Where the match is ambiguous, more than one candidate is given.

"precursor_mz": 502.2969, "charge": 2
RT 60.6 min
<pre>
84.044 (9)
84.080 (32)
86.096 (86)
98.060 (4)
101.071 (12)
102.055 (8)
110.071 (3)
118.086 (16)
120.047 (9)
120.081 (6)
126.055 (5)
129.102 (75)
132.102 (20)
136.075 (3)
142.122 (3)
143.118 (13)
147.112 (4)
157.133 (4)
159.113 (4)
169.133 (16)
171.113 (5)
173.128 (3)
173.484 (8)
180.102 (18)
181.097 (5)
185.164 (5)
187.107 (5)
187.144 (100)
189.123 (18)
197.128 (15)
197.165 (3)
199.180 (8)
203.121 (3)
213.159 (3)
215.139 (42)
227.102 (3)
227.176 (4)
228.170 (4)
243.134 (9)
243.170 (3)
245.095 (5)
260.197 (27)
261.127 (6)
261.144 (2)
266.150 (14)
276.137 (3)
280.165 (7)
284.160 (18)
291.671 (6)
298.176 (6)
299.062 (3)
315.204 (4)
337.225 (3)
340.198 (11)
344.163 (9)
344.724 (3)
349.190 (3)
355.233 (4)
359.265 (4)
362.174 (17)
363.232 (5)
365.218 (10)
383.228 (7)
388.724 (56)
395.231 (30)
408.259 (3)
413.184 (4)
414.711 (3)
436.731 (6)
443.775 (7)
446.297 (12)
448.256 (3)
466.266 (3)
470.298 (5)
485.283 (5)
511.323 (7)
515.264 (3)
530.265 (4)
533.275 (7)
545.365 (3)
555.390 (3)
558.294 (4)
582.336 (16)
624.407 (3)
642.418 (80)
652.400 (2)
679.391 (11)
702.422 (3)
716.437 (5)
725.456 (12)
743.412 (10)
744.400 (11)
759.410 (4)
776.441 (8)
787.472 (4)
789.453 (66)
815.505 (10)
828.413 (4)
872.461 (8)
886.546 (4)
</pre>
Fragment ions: y1 +L (132.102); y2 +K (260.197); y3 +V (359.265); y4 +S (446.297); y5 +V (545.365); y6 +P (642.418); y7 +M(ox) (789.453); y7(2+) (395.231); b2 +TL (215.139); b3 +M(ox) (362.174); b5 +PV (558.294); b7 +SV (744.400); y2-NH3 (243.170); y6-H2O (624.407); y7-CH4SO (725.456); y7-CH4SO(2+) (363.232); b2-H2O (197.128); b3-CH4SO (298.176); b3-H2O (344.163); a2 (187.144); precursor-CH4SO(2+) (470.298); int VS-CO (159.113); int VS (187.107); int VK (228.170); int M(ox)P (245.095); int LM(ox) (261.127); int PVS-H2O (266.150); int PVS (284.160); int SVK (315.204); int PVSV (383.228); int PVSVK (511.323); imm(K-NH3) (84.080); imm(L/I) (86.096)
Possible sequences:
1. TLM(ox)PVSVKL: confident
PTMs: oxidation on M3; Error: +0.9 ppm; Intensity explained: 55%; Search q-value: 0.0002; Organism: Homo sapiens

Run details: organism=Homo sapiens. Conditions of this sample: run type: fraction series; strain: SK-N-MC expressing HLA-A*02:01; material: cells; health: Ewing sarcoma; treatment: interferon gamma; dose: 100 IU/mL; time: 24 h; extract: HLA class I peptides (bb7.2 immunoprecipitation); fraction: 5. The workflow contained no protease digestion step. Peptides were fragmented with HCD and the spectra were recorded on Orbitrap Fusion.